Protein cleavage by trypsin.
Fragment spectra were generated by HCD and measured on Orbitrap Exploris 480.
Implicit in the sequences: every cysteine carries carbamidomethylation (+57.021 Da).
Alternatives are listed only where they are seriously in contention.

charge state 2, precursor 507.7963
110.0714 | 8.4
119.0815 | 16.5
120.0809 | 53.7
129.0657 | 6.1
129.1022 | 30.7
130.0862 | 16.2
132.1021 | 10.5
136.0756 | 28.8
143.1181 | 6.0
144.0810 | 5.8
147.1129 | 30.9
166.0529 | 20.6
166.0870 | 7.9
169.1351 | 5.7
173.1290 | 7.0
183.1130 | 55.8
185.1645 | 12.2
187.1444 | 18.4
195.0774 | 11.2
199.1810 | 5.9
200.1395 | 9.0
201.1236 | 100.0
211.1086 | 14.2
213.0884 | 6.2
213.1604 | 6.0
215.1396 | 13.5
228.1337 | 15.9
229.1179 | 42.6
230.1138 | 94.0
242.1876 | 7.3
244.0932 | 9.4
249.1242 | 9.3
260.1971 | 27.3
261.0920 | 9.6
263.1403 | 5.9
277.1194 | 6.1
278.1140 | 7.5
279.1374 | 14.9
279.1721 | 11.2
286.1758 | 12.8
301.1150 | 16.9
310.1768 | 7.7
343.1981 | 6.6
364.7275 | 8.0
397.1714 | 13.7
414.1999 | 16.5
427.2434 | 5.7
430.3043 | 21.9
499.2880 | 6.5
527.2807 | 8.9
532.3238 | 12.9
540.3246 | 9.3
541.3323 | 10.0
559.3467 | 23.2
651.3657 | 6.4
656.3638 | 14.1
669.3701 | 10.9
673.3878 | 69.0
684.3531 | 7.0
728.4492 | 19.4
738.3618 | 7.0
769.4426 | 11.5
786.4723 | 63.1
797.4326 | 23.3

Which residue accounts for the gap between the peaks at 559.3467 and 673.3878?
The separation is 114.0411, consistent with asparagine (N) at residue mass 114.0429.

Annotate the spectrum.
147.1129 (y1), 260.1971 (y2), 430.3043 (y4), 559.3467 (y5), 673.3878 (y6), 786.4723 (y7), 229.1179 (b2), 129.1022 (y1-H2O), 130.0862 (y1-NH3), 242.1876 (y2-H2O), 541.3323 (y5-H2O), 656.3638 (y6-NH3), 769.4426 (y7-NH3), 211.1086 (b2-H2O), 738.3618 (b7-NH3), 201.1236 (a2), 301.1150 (internal NEG), 414.1999 (internal LNEG)

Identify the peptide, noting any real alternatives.
EVLNEGILK (0.99)

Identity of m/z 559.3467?
What appears at m/z 559.3467 is y5, namely the last 5 residues (EGILK), charge 1+.

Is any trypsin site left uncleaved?
The peptide contains none.

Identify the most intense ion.
Assignment for m/z 201.1236: a2, i.e. the first 2 residues (EV), charge 1+, minus CO.

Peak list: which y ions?
y1, y2, y4, y5, y6 and y7.